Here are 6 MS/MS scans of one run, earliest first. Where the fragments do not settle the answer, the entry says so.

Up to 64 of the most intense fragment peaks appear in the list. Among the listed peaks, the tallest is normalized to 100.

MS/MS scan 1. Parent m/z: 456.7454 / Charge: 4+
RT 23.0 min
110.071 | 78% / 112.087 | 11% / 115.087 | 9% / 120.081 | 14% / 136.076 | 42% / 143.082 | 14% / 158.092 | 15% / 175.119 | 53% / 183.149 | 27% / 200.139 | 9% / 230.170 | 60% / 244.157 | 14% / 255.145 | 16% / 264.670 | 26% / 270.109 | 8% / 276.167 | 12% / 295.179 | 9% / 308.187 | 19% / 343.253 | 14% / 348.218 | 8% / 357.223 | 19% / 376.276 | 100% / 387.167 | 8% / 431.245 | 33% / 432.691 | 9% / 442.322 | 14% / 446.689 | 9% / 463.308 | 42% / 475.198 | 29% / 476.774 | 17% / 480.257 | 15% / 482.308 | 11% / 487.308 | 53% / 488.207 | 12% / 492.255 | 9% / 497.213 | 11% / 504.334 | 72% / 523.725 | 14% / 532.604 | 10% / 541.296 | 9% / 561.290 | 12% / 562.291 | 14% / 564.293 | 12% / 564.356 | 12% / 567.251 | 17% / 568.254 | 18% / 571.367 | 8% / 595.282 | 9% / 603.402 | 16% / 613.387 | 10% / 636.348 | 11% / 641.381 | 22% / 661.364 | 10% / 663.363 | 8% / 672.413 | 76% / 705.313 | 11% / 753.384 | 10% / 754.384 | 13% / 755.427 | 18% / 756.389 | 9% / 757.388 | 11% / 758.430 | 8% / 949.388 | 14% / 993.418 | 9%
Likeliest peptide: EGTYQGHHTPIVQK(+229.16)
Estimated confidence: 80%
Interpreted peaks:
110.071 | 78% = Imm-H / 112.087 | 11% = none / 115.087 | 9% = none / 120.081 | 14% = none / 136.076 | 42% = Imm-Y / 143.082 | 14% = none / 158.092 | 15% = none / 175.119 | 53% = none / 183.149 | 27% = none / 200.139 | 9% = none / 230.170 | 60% = intact tag / 244.157 | 14% = y(2)-NH3²⁺ / 255.145 | 16% = none / 264.670 | 26% = none / 270.109 | 8% = b(3)-H2O / 276.167 | 12% = none / 295.179 | 9% = none / 308.187 | 19% = none / 343.253 | 14% = none / 348.218 | 8% = none / 357.223 | 19% = none / 376.276 | 100% = y(1) / 387.167 | 8% = b(7)²⁺ / 431.245 | 33% = none / 432.691 | 9% = none / 442.322 | 14% = none / 446.689 | 9% = b(8)-H2O²⁺ / 463.308 | 42% = none / 475.198 | 29% = none / 476.774 | 17% = none / 480.257 | 15% = none / 482.308 | 11% = none / 487.308 | 53% = y(2)-NH3 / 488.207 | 12% = none / 492.255 | 9% = none / 497.213 | 11% = b(9)-H2O²⁺ / 504.334 | 72% = y(2) / 523.725 | 14% = none / 532.604 | 10% = none / 541.296 | 9% = none / 561.290 | 12% = none / 562.291 | 14% = none / 564.293 | 12% = none / 564.356 | 12% = none / 567.251 | 17% = none / 568.254 | 18% = none / 571.367 | 8% = none / 595.282 | 9% = none / 603.402 | 16% = y(3) / 613.387 | 10% = none / 636.348 | 11% = none / 641.381 | 22% = none / 661.364 | 10% = none / 663.363 | 8% = none / 672.413 | 76% = none / 705.313 | 11% = none / 753.384 | 10% = none / 754.384 | 13% = none / 755.427 | 18% = none / 756.389 | 9% = none / 757.388 | 11% = none / 758.430 | 8% = none / 949.388 | 14% = none / 993.418 | 9% = b(9)-H2O

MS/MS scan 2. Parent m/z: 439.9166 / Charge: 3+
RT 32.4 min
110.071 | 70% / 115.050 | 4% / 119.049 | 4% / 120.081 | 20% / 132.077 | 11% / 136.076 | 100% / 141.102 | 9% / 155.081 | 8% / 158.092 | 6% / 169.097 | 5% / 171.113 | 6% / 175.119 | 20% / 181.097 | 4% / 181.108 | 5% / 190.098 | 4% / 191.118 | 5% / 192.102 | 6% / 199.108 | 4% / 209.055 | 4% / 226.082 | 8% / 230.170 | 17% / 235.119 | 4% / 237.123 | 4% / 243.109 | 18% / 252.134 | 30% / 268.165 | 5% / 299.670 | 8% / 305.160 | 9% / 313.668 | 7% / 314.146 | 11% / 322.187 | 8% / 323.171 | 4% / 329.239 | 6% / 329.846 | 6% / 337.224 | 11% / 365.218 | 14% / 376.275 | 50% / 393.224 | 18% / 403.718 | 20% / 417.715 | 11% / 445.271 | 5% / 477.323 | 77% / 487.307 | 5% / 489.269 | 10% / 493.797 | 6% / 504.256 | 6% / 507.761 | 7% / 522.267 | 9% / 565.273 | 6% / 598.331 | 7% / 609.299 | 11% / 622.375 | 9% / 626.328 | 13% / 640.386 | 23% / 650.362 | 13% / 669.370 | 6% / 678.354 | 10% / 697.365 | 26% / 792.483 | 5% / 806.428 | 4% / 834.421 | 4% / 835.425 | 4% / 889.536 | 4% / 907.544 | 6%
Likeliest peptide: NQAPPGLYTK(+229.16)
Estimated confidence: 99%
Modifications: a TMT 6/10/11-plex tag on K10
Interpreted peaks:
110.071 | 70% = none / 115.050 | 4% = none / 119.049 | 4% = none / 120.081 | 20% = none / 132.077 | 11% = none / 136.076 | 100% = Imm-Y / 141.102 | 9% = internal AP-CO / 155.081 | 8% = internal PG / 158.092 | 6% = none / 169.097 | 5% = internal AP / 171.113 | 6% = internal GL / 175.119 | 20% = none / 181.097 | 4% = none / 181.108 | 5% = none / 190.098 | 4% = none / 191.118 | 5% = none / 192.102 | 6% = none / 199.108 | 4% = none / 209.055 | 4% = none / 226.082 | 8% = b(2)-NH3 / 230.170 | 17% = intact tag / 235.119 | 4% = none / 237.123 | 4% = none / 243.109 | 18% = b(2) / 252.134 | 30% = internal PPG / 268.165 | 5% = internal PGL / 299.670 | 8% = none / 305.160 | 9% = none / 313.668 | 7% = none / 314.146 | 11% = b(3) / 322.187 | 8% = none / 323.171 | 4% = internal APPG / 329.239 | 6% = none / 329.846 | 6% = none / 337.224 | 11% = none / 365.218 | 14% = internal PPGL / 376.275 | 50% = y(1) / 393.224 | 18% = none / 403.718 | 20% = none / 417.715 | 11% = none / 445.271 | 5% = y(6)-H2O²⁺ / 477.323 | 77% = y(2) / 487.307 | 5% = none / 489.269 | 10% = none / 493.797 | 6% = y(7)-H2O²⁺ / 504.256 | 6% = none / 507.761 | 7% = none / 522.267 | 9% = none / 565.273 | 6% = b(6) / 598.331 | 7% = none / 609.299 | 11% = none / 622.375 | 9% = y(3)-H2O / 626.328 | 13% = none / 640.386 | 23% = y(3) / 650.362 | 13% = a(7) / 669.370 | 6% = none / 678.354 | 10% = b(7) / 697.365 | 26% = none / 792.483 | 5% = y(5)-H2O / 806.428 | 4% = none / 834.421 | 4% = none / 835.425 | 4% = none / 889.536 | 4% = y(6)-H2O / 907.544 | 6% = y(6)

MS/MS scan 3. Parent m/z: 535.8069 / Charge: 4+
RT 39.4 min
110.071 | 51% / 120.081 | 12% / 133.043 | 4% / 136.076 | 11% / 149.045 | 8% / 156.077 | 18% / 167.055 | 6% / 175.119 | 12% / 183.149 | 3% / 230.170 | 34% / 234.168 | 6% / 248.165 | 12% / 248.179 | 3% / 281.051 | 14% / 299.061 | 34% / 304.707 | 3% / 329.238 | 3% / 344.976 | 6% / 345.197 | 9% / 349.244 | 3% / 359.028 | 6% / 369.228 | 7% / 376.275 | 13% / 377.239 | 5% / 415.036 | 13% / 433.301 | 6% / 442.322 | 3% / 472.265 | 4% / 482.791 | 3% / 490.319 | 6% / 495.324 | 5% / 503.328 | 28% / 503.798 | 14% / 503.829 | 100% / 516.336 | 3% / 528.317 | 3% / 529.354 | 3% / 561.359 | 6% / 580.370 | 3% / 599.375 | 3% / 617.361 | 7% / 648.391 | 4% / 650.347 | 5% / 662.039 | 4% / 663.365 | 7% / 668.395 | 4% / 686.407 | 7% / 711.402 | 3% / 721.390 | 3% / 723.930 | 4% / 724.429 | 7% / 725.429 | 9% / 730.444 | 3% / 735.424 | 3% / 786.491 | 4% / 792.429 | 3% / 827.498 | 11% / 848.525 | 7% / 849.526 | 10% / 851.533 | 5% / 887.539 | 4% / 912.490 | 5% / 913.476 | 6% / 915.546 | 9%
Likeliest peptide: (+229.16)-KHLEINPDHPIVETLR
Estimated confidence: 50%
Other possibilities: K(+229.16)HLEINPDHPIVETLR (35%)
Too few site-determining ions to place the modification firmly.
Interpreted peaks (top candidate):
110.071 | 51% = Imm-H / 120.081 | 12% = none / 133.043 | 4% = none / 136.076 | 11% = none / 149.045 | 8% = none / 156.077 | 18% = none / 167.055 | 6% = none / 175.119 | 12% = y(1) / 183.149 | 3% = none / 230.170 | 34% = intact tag / 234.168 | 6% = none / 248.165 | 12% = b(2)²⁺ / 248.179 | 3% = none / 281.051 | 14% = none / 299.061 | 34% = none / 304.707 | 3% = b(3)²⁺ / 329.238 | 3% = none / 344.976 | 6% = none / 345.197 | 9% = none / 349.244 | 3% = none / 359.028 | 6% = none / 369.228 | 7% = b(4)²⁺ / 376.275 | 13% = none / 377.239 | 5% = none / 415.036 | 13% = none / 433.301 | 6% = none / 442.322 | 3% = none / 472.265 | 4% = none / 482.791 | 3% = b(6)²⁺ / 490.319 | 6% = none / 495.324 | 5% = b(2) / 503.328 | 28% = none / 503.798 | 14% = none / 503.829 | 100% = none / 516.336 | 3% = none / 528.317 | 3% = none / 529.354 | 3% = none / 561.359 | 6% = none / 580.370 | 3% = none / 599.375 | 3% = none / 617.361 | 7% = y(5) / 648.391 | 4% = none / 650.347 | 5% = none / 662.039 | 4% = none / 663.365 | 7% = none / 668.395 | 4% = none / 686.407 | 7% = none / 711.402 | 3% = none / 721.390 | 3% = none / 723.930 | 4% = none / 724.429 | 7% = none / 725.429 | 9% = none / 730.444 | 3% = y(6) / 735.424 | 3% = none / 786.491 | 4% = none / 792.429 | 3% = none / 827.498 | 11% = y(7) / 848.525 | 7% = none / 849.526 | 10% = none / 851.533 | 5% = none / 887.539 | 4% = none / 912.490 | 5% = none / 913.476 | 6% = none / 915.546 | 9% = none

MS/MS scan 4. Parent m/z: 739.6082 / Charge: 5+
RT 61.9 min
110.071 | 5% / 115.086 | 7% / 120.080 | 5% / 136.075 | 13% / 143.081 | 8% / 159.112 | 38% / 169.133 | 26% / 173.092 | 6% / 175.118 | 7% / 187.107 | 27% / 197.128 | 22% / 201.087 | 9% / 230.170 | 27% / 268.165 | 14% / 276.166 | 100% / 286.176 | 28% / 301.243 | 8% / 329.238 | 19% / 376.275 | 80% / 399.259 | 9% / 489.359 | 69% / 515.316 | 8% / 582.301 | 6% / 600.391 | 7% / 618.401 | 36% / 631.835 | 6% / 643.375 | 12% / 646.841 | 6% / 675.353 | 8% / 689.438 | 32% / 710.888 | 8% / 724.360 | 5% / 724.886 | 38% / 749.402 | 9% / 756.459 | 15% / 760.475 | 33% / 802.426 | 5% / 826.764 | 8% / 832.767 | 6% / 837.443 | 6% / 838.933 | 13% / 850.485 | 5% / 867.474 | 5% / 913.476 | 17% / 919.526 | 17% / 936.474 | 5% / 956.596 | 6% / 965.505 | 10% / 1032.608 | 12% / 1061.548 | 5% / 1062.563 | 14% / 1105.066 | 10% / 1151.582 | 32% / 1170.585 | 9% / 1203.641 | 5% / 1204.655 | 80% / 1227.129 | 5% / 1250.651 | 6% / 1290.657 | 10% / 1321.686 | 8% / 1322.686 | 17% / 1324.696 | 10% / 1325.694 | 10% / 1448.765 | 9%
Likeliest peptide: SVVLMSHLGRPDGVPMPDK(+229.16)YSLEPVAAELK(+229.16)
Estimated confidence: 99%
Modifications: a TMT 6/10/11-plex tag on K19 and a TMT 6/10/11-plex tag on K30
Interpreted peaks:
110.071 | 5% = Imm-H / 115.086 | 7% = internal AA-CO / 120.080 | 5% = none / 136.075 | 13% = Imm-Y / 143.081 | 8% = internal AA / 159.112 | 38% = a(2) / 169.133 | 26% = internal VP-CO / 173.092 | 6% = internal AE-CO / 175.118 | 7% = none / 187.107 | 27% = b(2) / 197.128 | 22% = internal VP / 201.087 | 9% = internal AE / 230.170 | 27% = intact tag / 268.165 | 14% = b(3)-H2O / 276.166 | 100% = none / 286.176 | 28% = b(3) / 301.243 | 8% = none / 329.238 | 19% = none / 376.275 | 80% = y(1) / 399.259 | 9% = b(4) / 489.359 | 69% = y(2) / 515.316 | 8% = none / 582.301 | 6% = none / 600.391 | 7% = y(3)-H2O / 618.401 | 36% = y(3) / 631.835 | 6% = none / 643.375 | 12% = y(10)²⁺ / 646.841 | 6% = b(12)²⁺ / 675.353 | 8% = b(13)²⁺ / 689.438 | 32% = y(4) / 710.888 | 8% = none / 724.360 | 5% = none / 724.886 | 38% = b(14)²⁺ / 749.402 | 9% = b(19)³⁺ / 756.459 | 15% = none / 760.475 | 33% = y(5) / 802.426 | 5% = none / 826.764 | 8% = none / 832.767 | 6% = b(21)³⁺ / 837.443 | 6% = none / 838.933 | 13% = b(16)²⁺ / 850.485 | 5% = none / 867.474 | 5% = b(8) / 913.476 | 17% = b(23)³⁺ / 919.526 | 17% = none / 936.474 | 5% = none / 956.596 | 6% = y(7) / 965.505 | 10% = none / 1032.608 | 12% = none / 1061.548 | 5% = none / 1062.563 | 14% = none / 1105.066 | 10% = none / 1151.582 | 32% = none / 1170.585 | 9% = none / 1203.641 | 5% = none / 1204.655 | 80% = none / 1227.129 | 5% = none / 1250.651 | 6% = none / 1290.657 | 10% = none / 1321.686 | 8% = none / 1322.686 | 17% = none / 1324.696 | 10% = none / 1325.694 | 10% = none / 1448.765 | 9% = b(14)

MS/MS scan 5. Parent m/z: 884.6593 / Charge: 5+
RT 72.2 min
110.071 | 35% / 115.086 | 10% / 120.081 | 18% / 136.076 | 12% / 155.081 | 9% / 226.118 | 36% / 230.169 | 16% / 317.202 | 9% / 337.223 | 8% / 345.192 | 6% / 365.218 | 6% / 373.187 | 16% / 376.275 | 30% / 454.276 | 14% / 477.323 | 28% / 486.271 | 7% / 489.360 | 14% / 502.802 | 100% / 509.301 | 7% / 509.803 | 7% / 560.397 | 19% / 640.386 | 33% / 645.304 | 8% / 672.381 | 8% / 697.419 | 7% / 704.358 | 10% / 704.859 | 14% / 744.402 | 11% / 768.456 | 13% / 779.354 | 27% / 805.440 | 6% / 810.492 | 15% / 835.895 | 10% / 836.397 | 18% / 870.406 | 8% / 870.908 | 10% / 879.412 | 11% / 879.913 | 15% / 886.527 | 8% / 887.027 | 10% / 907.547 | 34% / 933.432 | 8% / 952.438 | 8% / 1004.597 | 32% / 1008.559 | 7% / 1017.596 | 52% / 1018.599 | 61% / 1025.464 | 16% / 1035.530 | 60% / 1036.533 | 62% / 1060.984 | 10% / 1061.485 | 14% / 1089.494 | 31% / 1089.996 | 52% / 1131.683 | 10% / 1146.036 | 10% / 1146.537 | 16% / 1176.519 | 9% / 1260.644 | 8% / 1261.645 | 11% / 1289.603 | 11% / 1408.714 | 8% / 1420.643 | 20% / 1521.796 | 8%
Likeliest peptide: (+229.16)-SPWSMDENLMHISYEAGILEN(+0.98)PK(+229.16)NQAPPGLYTK(+229.16)
Estimated confidence: 65%
Other possibilities: (+229.16)-SPWSMDENLMHISYEAGILENPK(+229.16)N(+0.98)QAPPGLYTK(+229.16) (20%); (+229.16)-SPWSMDENLMHISYEAGILENPK(+229.16)NQAPPGLYTK(+229.16) isolated at M+1 (10%)
Interpreted peaks (top candidate):
110.071 | 35% = Imm-H / 115.086 | 10% = none / 120.081 | 18% = none / 136.076 | 12% = Imm-Y / 155.081 | 9% = internal PG / 226.118 | 36% = none / 230.169 | 16% = intact tag / 317.202 | 9% = b(1) / 337.223 | 8% = none / 345.192 | 6% = none / 365.218 | 6% = internal PPGL / 373.187 | 16% = none / 376.275 | 30% = y(1) / 454.276 | 14% = y(6)²⁺ / 477.323 | 28% = y(2) / 486.271 | 7% = none / 489.360 | 14% = none / 502.802 | 100% = y(7)²⁺ / 509.301 | 7% = none / 509.803 | 7% = none / 560.397 | 19% = none / 640.386 | 33% = y(3) / 645.304 | 8% = none / 672.381 | 8% = none / 697.419 | 7% = internal PK(+229.16)NQ / 704.358 | 10% = none / 704.859 | 14% = none / 744.402 | 11% = none / 768.456 | 13% = internal PK(+229.16)NQA / 779.354 | 27% = b(11)²⁺ / 805.440 | 6% = none / 810.492 | 15% = y(5) / 835.895 | 10% = b(12)²⁺ / 836.397 | 18% = b(12)²⁺ iso1 / 870.406 | 8% = b(13)-H2O²⁺ / 870.908 | 10% = b(13)-H2O²⁺ iso1 / 879.412 | 11% = b(13)²⁺ / 879.913 | 15% = b(13)²⁺ iso1 / 886.527 | 8% = y(12)²⁺ / 887.027 | 10% = y(12)²⁺ iso1 / 907.547 | 34% = y(6) / 933.432 | 8% = b(6) / 952.438 | 8% = b(14)-NH3²⁺ / 1004.597 | 32% = y(7) / 1008.559 | 7% = y(14)²⁺ / 1017.596 | 52% = none / 1018.599 | 61% = none / 1025.464 | 16% = b(15)²⁺ / 1035.530 | 60% = none / 1036.533 | 62% = none / 1060.984 | 10% = b(16)²⁺ / 1061.485 | 14% = b(16)²⁺ iso1 / 1089.494 | 31% = b(17)²⁺ / 1089.996 | 52% = b(17)²⁺ iso1 / 1131.683 | 10% = none / 1146.036 | 10% = b(18)²⁺ / 1146.537 | 16% = b(18)²⁺ iso1 / 1176.519 | 9% = b(8) / 1260.644 | 8% = none / 1261.645 | 11% = none / 1289.603 | 11% = b(9) / 1408.714 | 8% = none / 1420.643 | 20% = b(10) / 1521.796 | 8% = none

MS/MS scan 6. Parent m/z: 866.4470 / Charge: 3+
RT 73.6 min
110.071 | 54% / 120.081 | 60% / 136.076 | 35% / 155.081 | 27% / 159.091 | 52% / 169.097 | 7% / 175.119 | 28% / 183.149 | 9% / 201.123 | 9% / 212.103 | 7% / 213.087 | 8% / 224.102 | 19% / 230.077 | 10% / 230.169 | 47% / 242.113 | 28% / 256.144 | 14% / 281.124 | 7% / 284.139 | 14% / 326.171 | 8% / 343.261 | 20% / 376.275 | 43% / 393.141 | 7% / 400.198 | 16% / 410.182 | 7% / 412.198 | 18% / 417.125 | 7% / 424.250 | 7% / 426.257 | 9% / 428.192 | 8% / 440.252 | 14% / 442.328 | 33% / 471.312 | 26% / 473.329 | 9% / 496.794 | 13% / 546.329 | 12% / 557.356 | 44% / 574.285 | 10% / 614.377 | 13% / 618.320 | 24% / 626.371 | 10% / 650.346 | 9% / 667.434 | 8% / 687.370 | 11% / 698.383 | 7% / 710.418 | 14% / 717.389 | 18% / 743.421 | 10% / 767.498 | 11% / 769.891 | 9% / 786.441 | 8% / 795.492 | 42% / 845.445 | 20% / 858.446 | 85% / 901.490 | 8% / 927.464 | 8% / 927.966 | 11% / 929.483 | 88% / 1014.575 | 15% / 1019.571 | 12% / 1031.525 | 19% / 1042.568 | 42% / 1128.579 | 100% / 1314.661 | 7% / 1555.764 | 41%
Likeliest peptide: (+229.16)-IVN(+0.98)GEDAIPGSWPWQVSLQDR
Estimated confidence: 99%
Modifications: a TMT 6/10/11-plex tag on the N-terminus and deamidation on N3
Interpreted peaks:
110.071 | 54% = none / 120.081 | 60% = none / 136.076 | 35% = none / 155.081 | 27% = internal PG / 159.091 | 52% = Imm-W / 169.097 | 7% = none / 175.119 | 28% = y(1) / 183.149 | 9% = none / 201.123 | 9% = internal SL / 212.103 | 7% = none / 213.087 | 8% = none / 224.102 | 19% = internal PGS-H2O / 230.077 | 10% = none / 230.169 | 47% = intact tag / 242.113 | 28% = internal PGS / 256.144 | 14% = internal WP-CO / 281.124 | 7% = none / 284.139 | 14% = internal WP / 326.171 | 8% = none / 343.261 | 20% = b(1) / 376.275 | 43% = none / 393.141 | 7% = none / 400.198 | 16% = y(3)-H2O / 410.182 | 7% = none / 412.198 | 18% = internal PWQ / 417.125 | 7% = internal N(+0.98)GED / 424.250 | 7% = none / 426.257 | 9% = none / 428.192 | 8% = internal PGSW / 440.252 | 14% = none / 442.328 | 33% = b(2) / 471.312 | 26% = none / 473.329 | 9% = none / 496.794 | 13% = none / 546.329 | 12% = none / 557.356 | 44% = b(3) / 574.285 | 10% = none / 614.377 | 13% = b(4) / 618.320 | 24% = y(5) / 626.371 | 10% = none / 650.346 | 9% = none / 667.434 | 8% = none / 687.370 | 11% = none / 698.383 | 7% = none / 710.418 | 14% = none / 717.389 | 18% = y(6) / 743.421 | 10% = b(5) / 767.498 | 11% = none / 769.891 | 9% = y(13)-NH3²⁺ / 786.441 | 8% = none / 795.492 | 42% = none / 845.445 | 20% = y(7) / 858.446 | 85% = b(6) / 901.490 | 8% = a(7) / 927.464 | 8% = none / 927.966 | 11% = y(16)²⁺ / 929.483 | 88% = b(7) / 1014.575 | 15% = a(8) / 1019.571 | 12% = none / 1031.525 | 19% = y(8) / 1042.568 | 42% = b(8) / 1128.579 | 100% = y(9) / 1314.661 | 7% = y(10) / 1555.764 | 41% = y(13)

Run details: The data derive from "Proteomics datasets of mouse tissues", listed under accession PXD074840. Organism: Mus musculus. Sample conditions: strain: C57BL/6N; sex: male and female mixed in TMT set. Protease: trypsin. MS2 spectra: HCD, acquired on Orbitrap Exploris 240.